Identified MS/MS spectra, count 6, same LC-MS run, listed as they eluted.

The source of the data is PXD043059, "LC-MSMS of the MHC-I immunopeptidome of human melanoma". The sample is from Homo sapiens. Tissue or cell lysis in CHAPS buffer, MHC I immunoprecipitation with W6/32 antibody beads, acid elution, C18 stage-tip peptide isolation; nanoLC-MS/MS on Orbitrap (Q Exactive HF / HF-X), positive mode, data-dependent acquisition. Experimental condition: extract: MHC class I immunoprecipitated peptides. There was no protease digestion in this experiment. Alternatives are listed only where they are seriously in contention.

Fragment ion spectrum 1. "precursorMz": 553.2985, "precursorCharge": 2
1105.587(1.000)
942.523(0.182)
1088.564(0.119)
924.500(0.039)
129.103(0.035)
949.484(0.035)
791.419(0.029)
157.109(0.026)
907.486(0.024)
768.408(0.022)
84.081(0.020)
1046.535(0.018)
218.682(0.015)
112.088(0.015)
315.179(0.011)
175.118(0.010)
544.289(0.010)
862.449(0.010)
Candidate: RSAPGGGGKRY
Posterior probability: 90%
Lower-ranked matches: none
Source protein: LIM and SH3 domain protein 1 (LASP1, Q14847)
Marked peaks: 84.081 -> imm K-NH3, 112.088 -> imm R-NH3, 315.179 -> b_3, 544.289 -> precursor-H2O++, 768.408 -> b_9, 791.419 -> y_8, 862.449 -> y_9, 907.486 -> b_10-NH3, 924.500 -> b_10, 949.484 -> y_10, 1105.587 -> precursor

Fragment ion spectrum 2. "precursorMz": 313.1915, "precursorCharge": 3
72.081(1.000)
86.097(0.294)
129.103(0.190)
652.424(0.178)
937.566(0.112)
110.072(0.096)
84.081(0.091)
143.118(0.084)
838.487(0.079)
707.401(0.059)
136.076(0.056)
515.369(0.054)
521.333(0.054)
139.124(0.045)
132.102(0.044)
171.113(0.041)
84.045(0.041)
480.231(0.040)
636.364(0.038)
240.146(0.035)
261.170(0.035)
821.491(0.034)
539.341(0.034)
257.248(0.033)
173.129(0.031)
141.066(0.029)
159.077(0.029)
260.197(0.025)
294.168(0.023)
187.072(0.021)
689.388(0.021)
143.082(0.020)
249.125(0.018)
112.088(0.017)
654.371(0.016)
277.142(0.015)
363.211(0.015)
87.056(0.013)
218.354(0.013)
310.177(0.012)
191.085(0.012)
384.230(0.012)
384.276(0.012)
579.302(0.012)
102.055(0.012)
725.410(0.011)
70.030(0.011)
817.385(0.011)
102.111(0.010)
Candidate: VADHRVKL
Posterior probability: 99%
Lower-ranked matches: none
Source protein: Laminin subunit gamma-1 (LAMC1, P11047)
Marked peaks: 72.081 -> imm V, 84.081 -> imm K-NH3, 86.097 -> imm L/I, 110.072 -> imm H, 112.088 -> imm R-NH3, 132.102 -> y_1, 143.118 -> a_2, 159.077 -> int(AD-CO), 171.113 -> b_2, 187.072 -> int(AD), 260.197 -> y_2, 294.168 -> int(HR), 384.230 -> y_6++, 480.231 -> int(ADHR), 515.369 -> y_4, 521.333 -> int(HRVK), 579.302 -> b_5, 652.424 -> y_5, 838.487 -> y_7

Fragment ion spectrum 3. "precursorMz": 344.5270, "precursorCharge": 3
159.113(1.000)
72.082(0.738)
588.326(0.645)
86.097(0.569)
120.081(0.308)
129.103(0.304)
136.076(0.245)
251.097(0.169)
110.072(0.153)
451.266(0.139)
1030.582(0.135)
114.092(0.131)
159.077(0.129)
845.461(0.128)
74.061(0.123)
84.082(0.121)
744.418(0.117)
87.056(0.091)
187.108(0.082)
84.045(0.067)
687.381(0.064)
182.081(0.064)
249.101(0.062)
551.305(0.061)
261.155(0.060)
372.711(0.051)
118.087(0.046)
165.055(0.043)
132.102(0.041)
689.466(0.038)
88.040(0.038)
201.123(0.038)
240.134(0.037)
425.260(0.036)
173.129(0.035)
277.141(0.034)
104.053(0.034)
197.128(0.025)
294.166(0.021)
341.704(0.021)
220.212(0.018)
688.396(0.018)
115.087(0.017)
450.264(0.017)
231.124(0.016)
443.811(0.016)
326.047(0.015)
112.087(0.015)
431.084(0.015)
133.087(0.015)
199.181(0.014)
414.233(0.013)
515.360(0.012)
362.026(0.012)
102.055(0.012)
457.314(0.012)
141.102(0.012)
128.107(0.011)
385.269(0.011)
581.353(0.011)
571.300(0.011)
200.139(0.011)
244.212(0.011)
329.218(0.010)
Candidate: SVTGVHRLY
Posterior probability: 99%
Lower-ranked matches: none
Marked peaks: 72.082 -> imm V, 74.061 -> imm T, 86.097 -> imm L/I, 110.072 -> imm H, 112.087 -> imm R-NH3, 136.076 -> imm Y, 159.077 -> int(TG), 159.113 -> a_2, 173.129 -> int(VT-CO), 182.081 -> y_1, 187.108 -> b_2, 201.123 -> int(VT), 294.166 -> int(HR), 372.711 -> y_6++, 414.233 -> y_7-H2O++, 451.266 -> y_3, 571.300 -> y_4-NH3, 588.326 -> y_4, 744.418 -> y_6, 845.461 -> y_7

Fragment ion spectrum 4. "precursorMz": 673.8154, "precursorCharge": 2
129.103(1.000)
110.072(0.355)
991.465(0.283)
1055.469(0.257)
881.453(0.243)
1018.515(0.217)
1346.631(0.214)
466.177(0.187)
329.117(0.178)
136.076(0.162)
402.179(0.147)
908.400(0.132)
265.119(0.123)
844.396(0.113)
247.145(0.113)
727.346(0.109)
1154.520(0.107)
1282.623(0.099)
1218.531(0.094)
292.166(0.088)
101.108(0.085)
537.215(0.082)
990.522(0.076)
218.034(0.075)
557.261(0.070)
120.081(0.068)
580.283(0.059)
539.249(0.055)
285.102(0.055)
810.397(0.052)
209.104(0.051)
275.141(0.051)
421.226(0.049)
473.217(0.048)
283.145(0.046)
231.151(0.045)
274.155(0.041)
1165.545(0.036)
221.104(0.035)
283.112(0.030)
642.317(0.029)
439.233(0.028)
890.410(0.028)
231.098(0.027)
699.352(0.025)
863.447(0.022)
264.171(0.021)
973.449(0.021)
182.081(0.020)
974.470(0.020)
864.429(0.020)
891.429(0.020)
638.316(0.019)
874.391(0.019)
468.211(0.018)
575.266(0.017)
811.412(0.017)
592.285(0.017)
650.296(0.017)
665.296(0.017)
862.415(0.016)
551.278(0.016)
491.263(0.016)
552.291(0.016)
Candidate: KYFGSNIAHM(ox)Y
Posterior probability: 99%
Lower-ranked matches: none
Source protein: Lysine-specific demethylase 4C (KDM4C, Q9H3R0)
Marked peaks: 101.108 -> a_1, 110.072 -> imm H, 120.081 -> imm F, 136.076 -> imm Y, 182.081 -> y_1, 209.104 -> int(AH), 264.171 -> a_2, 265.119 -> y_2-CH4SO, 274.155 -> b_2-H2O, 275.141 -> b_2-NH3, 283.145 -> b_5-H2O++, 285.102 -> int(HM(ox)), 292.166 -> b_2, 329.117 -> y_2, 402.179 -> y_3-CH4SO, 421.226 -> b_3-H2O, 439.233 -> b_3, 466.177 -> y_3, 473.217 -> y_4-CH4SO, 537.215 -> y_4, 650.296 -> y_5, 665.296 -> precursor-NH3++, 844.396 -> y_8-CH4SO, 863.447 -> b_8-H2O, 864.429 -> b_8-NH3, 881.453 -> b_8, 908.400 -> y_8, 990.522 -> a_9, 991.465 -> y_9-CH4SO, 1018.515 -> b_9, 1055.469 -> y_9, 1165.545 -> b_10, 1218.531 -> y_10, 1346.631 -> precursor

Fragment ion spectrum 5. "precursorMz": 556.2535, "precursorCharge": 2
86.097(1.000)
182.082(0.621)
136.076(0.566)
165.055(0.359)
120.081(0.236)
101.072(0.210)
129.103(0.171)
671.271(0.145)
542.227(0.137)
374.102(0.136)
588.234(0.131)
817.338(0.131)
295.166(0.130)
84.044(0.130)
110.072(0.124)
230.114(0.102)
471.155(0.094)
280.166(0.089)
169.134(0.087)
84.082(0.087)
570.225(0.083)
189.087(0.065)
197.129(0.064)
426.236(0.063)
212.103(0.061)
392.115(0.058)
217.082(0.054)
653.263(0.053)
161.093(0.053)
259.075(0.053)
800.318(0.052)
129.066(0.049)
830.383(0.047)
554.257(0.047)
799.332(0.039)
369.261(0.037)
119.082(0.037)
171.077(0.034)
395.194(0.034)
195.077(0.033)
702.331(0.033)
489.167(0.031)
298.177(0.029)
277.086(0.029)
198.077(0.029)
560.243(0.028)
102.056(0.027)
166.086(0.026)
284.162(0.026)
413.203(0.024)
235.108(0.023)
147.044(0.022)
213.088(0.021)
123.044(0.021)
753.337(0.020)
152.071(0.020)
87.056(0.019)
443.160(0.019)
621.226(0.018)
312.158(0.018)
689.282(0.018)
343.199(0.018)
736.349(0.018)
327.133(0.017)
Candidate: EM(ox)DPVTQLY
Posterior probability: 99%
Lower-ranked matches: none
Source protein: CD166 antigen (ALCAM, Q13740)
Marked peaks: 84.044 -> imm E-H2O, 86.097 -> imm L/I, 101.072 -> imm Q, 102.056 -> a_1, 136.076 -> imm Y, 169.134 -> int(PV-CO), 182.082 -> y_1, 197.129 -> int(PV), 212.103 -> int(TQ-H2O), 213.088 -> b_2-CH4SO, 230.114 -> int(TQ), 259.075 -> b_2-H2O, 277.086 -> b_2, 280.166 -> int(PVT-H2O), 295.166 -> y_2, 298.177 -> int(PVT), 312.158 -> int(DPV), 343.199 -> int(TQL), 374.102 -> b_3-H2O, 392.115 -> b_3, 413.203 -> int(DPVT), 426.236 -> int(PVTQ), 471.155 -> b_4-H2O, 489.167 -> b_4, 560.243 -> a_5, 570.225 -> b_5-H2O, 588.234 -> b_5, 671.271 -> b_6-H2O, 689.282 -> b_6, 753.337 -> b_7-CH4SO, 799.332 -> b_7-H2O, 800.318 -> b_7-NH3, 817.338 -> b_7

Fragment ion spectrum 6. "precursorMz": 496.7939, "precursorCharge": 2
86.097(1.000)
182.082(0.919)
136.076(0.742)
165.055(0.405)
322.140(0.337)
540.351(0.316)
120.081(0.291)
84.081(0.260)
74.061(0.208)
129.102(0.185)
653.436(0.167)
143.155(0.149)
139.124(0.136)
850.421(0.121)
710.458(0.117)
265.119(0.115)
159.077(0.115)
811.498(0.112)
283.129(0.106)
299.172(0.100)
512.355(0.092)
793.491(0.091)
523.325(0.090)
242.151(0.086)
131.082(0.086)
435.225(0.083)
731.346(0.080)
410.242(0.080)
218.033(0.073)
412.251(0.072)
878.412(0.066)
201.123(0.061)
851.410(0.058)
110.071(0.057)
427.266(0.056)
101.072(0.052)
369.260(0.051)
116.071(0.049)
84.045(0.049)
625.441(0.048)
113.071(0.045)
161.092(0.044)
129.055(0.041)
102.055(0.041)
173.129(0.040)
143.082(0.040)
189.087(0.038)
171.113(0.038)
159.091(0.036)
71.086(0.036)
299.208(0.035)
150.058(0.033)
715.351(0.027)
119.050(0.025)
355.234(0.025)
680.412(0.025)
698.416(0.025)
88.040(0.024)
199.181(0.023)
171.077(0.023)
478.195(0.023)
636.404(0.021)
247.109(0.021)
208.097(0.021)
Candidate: KGLQIIGTY
Posterior probability: 99%
Lower-ranked matches: none
Source protein: Peroxisomal acyl-coenzyme A oxidase 1 (ACOX1, Q15067)
Marked peaks: 74.061 -> imm T, 84.045 -> imm Q-NH3, 84.081 -> imm K-NH3, 86.097 -> imm L/I, 101.072 -> imm Q, 131.082 -> int(GT-CO), 136.076 -> imm Y, 159.077 -> int(GT), 171.113 -> int(GL), 182.082 -> y_1, 242.151 -> int(LQ), 265.119 -> y_2-H2O, 283.129 -> y_2, 299.172 -> int(GLQ), 299.208 -> b_3, 322.140 -> y_3-H2O, 355.234 -> int(LQI), 410.242 -> b_4-NH3, 427.266 -> b_4, 435.225 -> y_4-H2O, 512.355 -> a_5, 523.325 -> b_5-NH3, 540.351 -> b_5, 625.441 -> a_6, 636.404 -> b_6-NH3, 653.436 -> b_6, 710.458 -> b_7, 793.491 -> b_8-H2O, 811.498 -> b_8